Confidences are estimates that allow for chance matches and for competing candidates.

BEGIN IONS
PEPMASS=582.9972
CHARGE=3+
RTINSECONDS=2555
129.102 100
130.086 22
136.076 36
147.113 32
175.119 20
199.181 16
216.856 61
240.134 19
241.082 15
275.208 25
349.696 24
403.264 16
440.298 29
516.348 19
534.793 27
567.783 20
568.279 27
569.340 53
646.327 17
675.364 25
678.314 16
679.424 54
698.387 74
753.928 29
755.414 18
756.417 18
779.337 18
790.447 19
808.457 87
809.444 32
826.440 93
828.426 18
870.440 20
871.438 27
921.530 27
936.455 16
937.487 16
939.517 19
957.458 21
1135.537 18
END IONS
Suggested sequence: IRAVEEQIEYLQKK (prob. 99%)
PTMs: none | Elemental formula: C78H131N21O24 | Monoisotopic mass: 1745.9676 Da | Backbone bonds with an ion: 10 of 13 | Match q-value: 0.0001 | Source protein: E3 ubiquitin-protein ligase BRE1A (Rnf20, Q5DTM8) | Position in protein: 702-715 | Organism: Mus musculus | Measured neutral mass: 1745.970 Da | Order taken from the database: I1-V4
What each peak is: 129.102 -> y1-H2O, 130.086 -> y1-NH3, 136.076 -> Y immonium, 147.113 -> y1, 275.208 -> y2, 349.696 -> b6^2, 403.264 -> y3, 440.298 -> b4, 516.348 -> y4, 534.793 -> b9^2, 569.340 -> b5, 679.424 -> y5, 698.387 -> b6, 790.447 -> y6-H2O, 808.457 -> y6, 826.440 -> b7, 921.530 -> y7, 939.517 -> b8

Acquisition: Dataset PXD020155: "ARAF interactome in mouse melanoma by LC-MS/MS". Material from Mus musculus was analysed. Recorded for this sample: strain: NRAS-mutated mouse melanoma cells; material: cultured melanoma cells; medium: HAM F-12 with 10% fetal bovine serum; extract: anti-ARAF immunoprecipitation, on-bead tryptic digest. Digestion of the proteins employed trypsin. The mass spectrometer used was Q Exactive HF-X, with HCD as the fragmentation method.